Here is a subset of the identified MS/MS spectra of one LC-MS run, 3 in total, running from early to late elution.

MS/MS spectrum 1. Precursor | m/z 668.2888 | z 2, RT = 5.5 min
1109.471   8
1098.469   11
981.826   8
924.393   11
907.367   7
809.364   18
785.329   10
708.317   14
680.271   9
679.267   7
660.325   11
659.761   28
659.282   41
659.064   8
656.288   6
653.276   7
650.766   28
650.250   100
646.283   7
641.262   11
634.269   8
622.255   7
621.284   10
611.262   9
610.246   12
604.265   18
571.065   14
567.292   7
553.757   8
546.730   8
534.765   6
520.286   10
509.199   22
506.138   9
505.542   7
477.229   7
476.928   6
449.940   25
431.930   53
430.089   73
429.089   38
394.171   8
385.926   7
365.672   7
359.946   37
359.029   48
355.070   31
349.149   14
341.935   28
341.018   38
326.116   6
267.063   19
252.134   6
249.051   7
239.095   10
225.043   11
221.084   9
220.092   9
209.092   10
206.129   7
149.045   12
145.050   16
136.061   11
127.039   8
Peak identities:
220.09	y2
477.23	y4
621.28	y6
708.32	y7
809.36	y8
924.39	y9
1109.47	y11
907.37	y9-17
546.73	y11-17^2+
209.09	b2-18
394.17	b4-18
509.20	b5-18
610.25	b6-18
1098.47	b11-18
659.28	prec-18^2+
Best candidate: EPANDTSGSKENS
Confidence: 99%
Monoisotopic mass: 1334.5586 Da | Species: Homo sapiens | Neutral mass: 1334.563 Da

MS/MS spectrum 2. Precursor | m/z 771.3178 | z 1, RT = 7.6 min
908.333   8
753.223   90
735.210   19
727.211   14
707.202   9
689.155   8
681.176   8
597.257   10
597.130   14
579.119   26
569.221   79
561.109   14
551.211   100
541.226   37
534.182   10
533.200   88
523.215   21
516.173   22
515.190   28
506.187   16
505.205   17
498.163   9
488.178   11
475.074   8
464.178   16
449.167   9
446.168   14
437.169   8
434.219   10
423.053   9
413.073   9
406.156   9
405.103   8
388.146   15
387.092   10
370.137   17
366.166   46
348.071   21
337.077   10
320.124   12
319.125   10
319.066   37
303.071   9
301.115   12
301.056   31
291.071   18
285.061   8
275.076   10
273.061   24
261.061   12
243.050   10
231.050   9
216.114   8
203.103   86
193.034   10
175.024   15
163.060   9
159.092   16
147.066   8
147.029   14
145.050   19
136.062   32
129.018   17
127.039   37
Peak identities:
203.10	y2
366.17	y3
597.26	y6
319.13	b4
406.16	b5
569.22	b6
301.12	b4-18
388.15	b5-18
551.21	b6-18
541.23	a6
Best candidate: SSGSSYPS
Confidence: 90%
Monoisotopic mass: 770.3083 Da | Species: Sus scrofa | Neutral mass: 770.311 Da

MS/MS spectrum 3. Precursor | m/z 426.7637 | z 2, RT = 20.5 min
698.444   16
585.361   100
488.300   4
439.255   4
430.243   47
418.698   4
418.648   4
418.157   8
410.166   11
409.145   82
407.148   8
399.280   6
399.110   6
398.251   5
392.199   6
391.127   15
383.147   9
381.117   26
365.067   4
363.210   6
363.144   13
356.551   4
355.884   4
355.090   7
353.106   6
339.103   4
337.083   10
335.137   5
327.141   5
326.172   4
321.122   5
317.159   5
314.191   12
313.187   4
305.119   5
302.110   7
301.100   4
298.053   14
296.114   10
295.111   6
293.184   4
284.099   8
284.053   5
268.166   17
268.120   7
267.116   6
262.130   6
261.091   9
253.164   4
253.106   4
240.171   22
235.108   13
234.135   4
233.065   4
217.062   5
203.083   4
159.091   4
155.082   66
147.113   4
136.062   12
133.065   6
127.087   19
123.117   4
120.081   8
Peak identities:
147.11	y1
585.36	y5
293.18	y5^2+
698.44	y6
398.25	y7^2+
155.08	b2
268.17	b3
127.09	a2
240.17	a3
326.17	PEV internal
439.26	IPEV internal
Best candidate: GPIPEVLK
Confidence: 85%
Monoisotopic mass: 851.5117 Da | Species: Homo sapiens | Neutral mass: 851.513 Da

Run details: The sample was taken from Homo sapiens. Sample conditions: strain: A375; material: melanoma cells; genotype: wild type; extract: MHC class I immunopeptides (mild acid elution); method: Orbitrap Astral, data dependent acquisition. No protease step here; the peptides were measured undigested. Tandem mass spectra were obtained by HCD.